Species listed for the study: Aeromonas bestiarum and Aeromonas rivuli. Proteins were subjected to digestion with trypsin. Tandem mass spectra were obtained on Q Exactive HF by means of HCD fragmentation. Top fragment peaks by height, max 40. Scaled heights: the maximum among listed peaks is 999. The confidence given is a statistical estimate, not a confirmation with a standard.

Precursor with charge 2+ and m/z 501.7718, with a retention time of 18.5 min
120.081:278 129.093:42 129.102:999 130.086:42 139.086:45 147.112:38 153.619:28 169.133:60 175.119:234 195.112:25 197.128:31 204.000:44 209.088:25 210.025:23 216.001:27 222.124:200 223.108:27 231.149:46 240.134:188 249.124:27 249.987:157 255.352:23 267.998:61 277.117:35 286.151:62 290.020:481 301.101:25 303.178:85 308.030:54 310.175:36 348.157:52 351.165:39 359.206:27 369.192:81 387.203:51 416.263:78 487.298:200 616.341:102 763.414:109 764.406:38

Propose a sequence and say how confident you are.
1. [Gln->pyro-Glu]-QKFEALQR (99%)

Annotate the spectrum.
120.081: Imm-F | 175.119: y1+ | 222.124: b2-H2O+ | 487.298: y4+ | 240.134: b2+ | 763.414: y6+ | 616.341: y5+ | 303.178: y2+ | 369.192: b3-H2O+ | 416.263: y3+ | 286.151: y2-NH3+ | 348.157: int FEA | 387.203: b3+ | 277.117: int FE | 223.108: b2-NH3+ | 249.124: int FE-CO | 359.206: a3+

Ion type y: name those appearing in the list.
y1, y2, y3, y4, y5 and y6.